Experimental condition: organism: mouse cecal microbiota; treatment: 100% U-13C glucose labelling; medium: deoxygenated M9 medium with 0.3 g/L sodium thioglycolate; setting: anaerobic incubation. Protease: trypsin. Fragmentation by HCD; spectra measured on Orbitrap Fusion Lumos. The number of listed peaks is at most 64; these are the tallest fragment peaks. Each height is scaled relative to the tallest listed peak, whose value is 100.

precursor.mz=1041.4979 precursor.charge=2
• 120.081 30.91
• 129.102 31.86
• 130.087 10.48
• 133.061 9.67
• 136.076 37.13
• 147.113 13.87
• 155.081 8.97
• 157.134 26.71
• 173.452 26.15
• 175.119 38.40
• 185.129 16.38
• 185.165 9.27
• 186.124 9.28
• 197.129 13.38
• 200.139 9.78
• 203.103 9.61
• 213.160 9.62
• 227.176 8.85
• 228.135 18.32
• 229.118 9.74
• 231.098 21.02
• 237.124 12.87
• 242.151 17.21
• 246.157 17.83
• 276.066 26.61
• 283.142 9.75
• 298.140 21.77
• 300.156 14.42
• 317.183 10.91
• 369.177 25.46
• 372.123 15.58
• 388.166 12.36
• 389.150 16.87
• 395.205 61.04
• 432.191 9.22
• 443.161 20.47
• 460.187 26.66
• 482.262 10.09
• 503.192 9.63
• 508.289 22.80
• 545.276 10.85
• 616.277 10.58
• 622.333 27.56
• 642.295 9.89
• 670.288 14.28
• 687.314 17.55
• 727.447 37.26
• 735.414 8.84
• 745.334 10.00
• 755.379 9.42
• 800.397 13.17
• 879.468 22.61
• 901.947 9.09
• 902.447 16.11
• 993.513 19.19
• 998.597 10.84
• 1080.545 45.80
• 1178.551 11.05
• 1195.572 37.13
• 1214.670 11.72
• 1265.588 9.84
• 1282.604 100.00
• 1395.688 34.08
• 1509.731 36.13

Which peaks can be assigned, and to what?
175.119 -> y1, 395.205 -> y3, 508.289 -> y4, 622.333 -> y5, 735.414 -> y6, 879.468 -> y8, 993.513 -> y9, 1080.545 -> y10, 1195.572 -> y11, 1282.604 -> y12, 1395.688 -> y13, 1509.731 -> y14, 185.129 -> b2, 300.156 -> b3, 460.187 -> b4, 687.314 -> b6, 800.397 -> b7, 1178.551 -> y11-NH3, 1265.588 -> y12-NH3, 670.288 -> b6-NH3, 157.134 -> a2, 432.191 -> a4, 200.139 -> int(LN-CO), 228.135 -> int(LN), 229.118 -> int(ID), 276.066 -> int(DC[+57.0215]), 388.166 -> int(C[+57.0215]LN), 389.150 -> int(IDC[+57.0215]), 503.192 -> int(DC[+57.0215]LN), 136.076 -> Y immonium

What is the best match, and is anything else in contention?
AIDC[+57.0215]LNLSDSNGSLNIGYR (high, 99%)

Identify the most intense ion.
m/z 1282.604 is labelled y12, which refers to the last 12 residues (SDSNGSLNIGYR), charge 1+.

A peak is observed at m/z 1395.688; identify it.
At m/z 1395.688: y13, corresponding to the last 13 residues (LSDSNGSLNIGYR), charge 1+.